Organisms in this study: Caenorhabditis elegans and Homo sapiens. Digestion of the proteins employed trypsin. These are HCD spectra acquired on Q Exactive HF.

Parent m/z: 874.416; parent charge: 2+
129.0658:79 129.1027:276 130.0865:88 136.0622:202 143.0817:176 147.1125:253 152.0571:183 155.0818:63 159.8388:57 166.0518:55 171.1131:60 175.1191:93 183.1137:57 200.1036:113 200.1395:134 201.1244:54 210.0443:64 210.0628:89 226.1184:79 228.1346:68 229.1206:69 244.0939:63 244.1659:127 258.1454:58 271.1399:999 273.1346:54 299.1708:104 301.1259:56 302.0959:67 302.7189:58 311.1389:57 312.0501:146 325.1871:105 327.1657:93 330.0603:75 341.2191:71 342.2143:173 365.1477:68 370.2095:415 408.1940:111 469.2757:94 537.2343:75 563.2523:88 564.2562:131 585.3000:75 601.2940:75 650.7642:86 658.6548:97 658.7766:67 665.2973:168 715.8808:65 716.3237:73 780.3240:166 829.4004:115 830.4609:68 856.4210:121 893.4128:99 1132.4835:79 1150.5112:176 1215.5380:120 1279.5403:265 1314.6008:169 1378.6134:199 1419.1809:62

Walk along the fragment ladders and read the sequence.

With a charge of 2+, the precursor at m/z 874.416 amounts to 1746.817 Da as a neutral molecule.

With water plus a proton (19.018) as the starting point, the y ladder from the C-terminus reads:
y1 147.1125: +128.0947 = K
y3 408.1940: +261.0815 = possibly C(+57.02) + T, or M(+15.99) + N
y4 537.2343: +129.0403 = E
y5 665.2973: +128.0630 = Q
y6 780.3240: +115.0267 = D
y7 893.4128: +113.0888 = L/I
y9 1150.5112: +257.0984 = possibly A + W, or C(+57.02) + P, or E + Q
y10 1279.5403: +129.0291 = E
y11 1378.6134: +99.0731 = V
Taking the last y ion from MH+ leaves 369.21 = a gap that this step does not resolve

With a proton (1.007) as the starting point, the b ladder from the N-terminus reads:
b2 143.0817: +142.0744 = a gap consistent with A + A
b3 271.1399: +128.0582 = Q
b4 370.2095: +99.0696 = V
b5 469.2757: +99.0662 = V

That gives <gap 142.0744>QVVE<gap 257.0984>LDQE<gap 261.0815>K; these steps do not settle the rest. Any L could be I.

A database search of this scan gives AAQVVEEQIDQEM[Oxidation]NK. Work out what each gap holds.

142.0744 Da is AA, whose residues add up to 142.074.
257.0984 Da is EQ, whose residues add up to 257.101.
261.0815 Da is M[Oxidation]N, whose residues add up to 261.078.
Total: 1746.809 Da calculated, 1746.817 Da from the precursor.

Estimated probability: 0.99
Marked peaks: 147.1125 = y1, 408.1940 = y3, 537.2343 = y4, 665.2973 = y5, 780.3240 = y6, 893.4128 = y7, 1150.5112 = y9, 1279.5403 = y10, 1378.6134 = y11, 143.0817 = b2, 271.1399 = b3, 370.2095 = b4, 469.2757 = b5, 129.1027 = y1-H2O, 130.0865 = y1-NH3, 601.2940 = y5-CH4SO, 716.3237 = y6-CH4SO, 829.4004 = y7-CH4SO, 1132.4835 = y9-H2O, 342.2143 = a4, 200.1036 = int(AQ), 200.1395 = int(QV-CO), 201.1244 = int(VE-CO), 228.1346 = int(QV), 229.1206 = int(VE), 244.0939 = int(DQ), 299.1708 = int(AQV)